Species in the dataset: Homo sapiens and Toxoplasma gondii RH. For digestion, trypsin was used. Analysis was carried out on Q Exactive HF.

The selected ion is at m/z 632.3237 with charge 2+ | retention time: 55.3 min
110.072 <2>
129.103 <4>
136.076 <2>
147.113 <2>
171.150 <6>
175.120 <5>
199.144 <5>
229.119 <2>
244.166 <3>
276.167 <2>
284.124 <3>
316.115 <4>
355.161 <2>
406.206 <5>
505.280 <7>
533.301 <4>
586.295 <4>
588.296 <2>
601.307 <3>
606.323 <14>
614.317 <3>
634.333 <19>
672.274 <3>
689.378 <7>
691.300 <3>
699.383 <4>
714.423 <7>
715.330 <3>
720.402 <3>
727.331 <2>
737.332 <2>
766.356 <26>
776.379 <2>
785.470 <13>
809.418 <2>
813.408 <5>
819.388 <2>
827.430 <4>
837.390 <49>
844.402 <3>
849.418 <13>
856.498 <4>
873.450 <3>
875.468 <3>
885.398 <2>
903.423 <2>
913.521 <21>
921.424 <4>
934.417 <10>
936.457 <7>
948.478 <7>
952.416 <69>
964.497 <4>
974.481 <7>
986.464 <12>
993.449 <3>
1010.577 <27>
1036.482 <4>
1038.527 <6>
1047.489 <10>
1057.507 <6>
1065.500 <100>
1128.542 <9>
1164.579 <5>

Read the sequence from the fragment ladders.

The 2+ precursor at m/z 632.3237 corresponds to a neutral mass of 1262.633 Da.

We read the y series from the C-terminus, starting from water plus a proton (19.018):
y1 175.120: +156.102 = R
y(n) 406.206: +231.086 = possibly A + C(+57.02) (order not shown)
y(n) 505.280: +99.074 = V
y(n) 606.323: +101.043 = T
y(n) 766.356: +160.033 = C(+57.02)
y(n) 837.390: +71.034 = A
y(n) 952.416: +115.026 = D
y(n) 1065.500: +113.084 = L/I
y(n) 1164.579: +99.079 = V
MH+ exceeds the last y ion by 99.06, corresponding to V

The steps fix VVLDAC[+57.0215]TV[gap 231.086]R, where a mass stands for residues that they leave open. Mass does not tell L from I, so L stands for either.

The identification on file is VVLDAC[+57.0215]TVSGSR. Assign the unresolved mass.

The gap of 231.086 is SGS, calculated 231.086.
Peptide mass: 1262.629 Da (calculated).

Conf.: near certain, 99%
Peak annotations: a2 at 171.150 | y1 at 175.120 | b2 at 199.144 | int. LD at 229.119 | y4 at 406.206 | y5 at 505.280 | y6 at 606.323 | y7 at 766.356 | y8-H2O at 819.388 | y8 at 837.390 | y9-H2O at 934.417 | y9 at 952.416 | y10-H2O at 1047.489 | y10 at 1065.500 | y11 at 1164.579
Looks chimeric with: LAPADATEAAAAENHGYPK, charge 3, m/z 632.98; its peaks: y1 at 147.113 | y2 at 244.166 | y5 at 601.307 | y7 at 844.402 | y10 at 1057.507 | y11 at 1128.542